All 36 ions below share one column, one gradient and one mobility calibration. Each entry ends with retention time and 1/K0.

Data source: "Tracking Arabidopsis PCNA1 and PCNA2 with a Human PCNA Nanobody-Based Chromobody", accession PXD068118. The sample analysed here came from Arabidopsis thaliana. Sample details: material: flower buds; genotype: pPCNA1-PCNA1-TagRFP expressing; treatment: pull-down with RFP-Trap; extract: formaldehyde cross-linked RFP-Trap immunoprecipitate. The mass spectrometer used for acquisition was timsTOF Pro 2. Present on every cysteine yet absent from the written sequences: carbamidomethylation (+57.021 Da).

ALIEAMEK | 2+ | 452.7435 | 28.7 min | 0.788
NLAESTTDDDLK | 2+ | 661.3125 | 18.1 min | 0.927
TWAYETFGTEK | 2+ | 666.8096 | 39.5 min | 0.934
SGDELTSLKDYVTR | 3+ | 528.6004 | 44.4 min | 0.797
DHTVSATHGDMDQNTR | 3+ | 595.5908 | 11.5 min | 0.828
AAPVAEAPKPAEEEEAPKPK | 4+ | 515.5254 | 15.1 min | 0.858
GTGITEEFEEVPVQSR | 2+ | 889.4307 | 45.7 min | 1.064
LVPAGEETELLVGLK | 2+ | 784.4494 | 64.1 min | 1.044
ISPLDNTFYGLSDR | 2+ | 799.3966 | 58.5 min | 1.033
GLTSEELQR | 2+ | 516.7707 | 17.5 min | 0.842
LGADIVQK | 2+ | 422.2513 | 19.5 min | 0.763
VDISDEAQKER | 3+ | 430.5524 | 13.3 min | 0.757
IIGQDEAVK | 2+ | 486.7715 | 15.8 min | 0.816
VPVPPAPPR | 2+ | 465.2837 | 22.7 min | 0.775
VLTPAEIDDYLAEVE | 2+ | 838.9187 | 75.6 min | 1.056
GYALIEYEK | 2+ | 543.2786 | 34.8 min | 0.887
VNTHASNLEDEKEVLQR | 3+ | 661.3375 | 19.6 min | 0.900
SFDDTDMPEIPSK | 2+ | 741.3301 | 39.8 min | 0.978
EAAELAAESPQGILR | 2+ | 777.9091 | 43.7 min | 1.023
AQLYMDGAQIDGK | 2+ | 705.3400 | 31.3 min | 0.963
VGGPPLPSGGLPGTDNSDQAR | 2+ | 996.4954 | 39.6 min | 1.145
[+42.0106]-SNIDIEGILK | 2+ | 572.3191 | 67.6 min | 0.899
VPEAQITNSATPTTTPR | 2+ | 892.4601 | 23.0 min | 1.092
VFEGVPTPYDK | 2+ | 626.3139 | 37.1 min | 0.893
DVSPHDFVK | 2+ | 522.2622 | 21.9 min | 0.853
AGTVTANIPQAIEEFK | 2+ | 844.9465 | 61.1 min | 1.066
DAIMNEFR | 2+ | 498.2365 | 35.4 min | 0.834
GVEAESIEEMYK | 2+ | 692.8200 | 36.9 min | 0.960
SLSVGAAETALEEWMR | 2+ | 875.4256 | 76.1 min | 1.065
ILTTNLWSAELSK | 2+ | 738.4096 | 60.9 min | 1.003
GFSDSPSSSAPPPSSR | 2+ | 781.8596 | 14.5 min | 0.966
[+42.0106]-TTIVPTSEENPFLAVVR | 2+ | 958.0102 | 77.1 min | 1.174
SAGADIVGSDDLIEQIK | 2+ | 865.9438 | 57.2 min | 1.076
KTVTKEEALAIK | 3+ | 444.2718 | 14.9 min | 0.789
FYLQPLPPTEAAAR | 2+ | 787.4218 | 53.5 min | 1.033
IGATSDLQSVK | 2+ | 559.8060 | 20.0 min | 0.894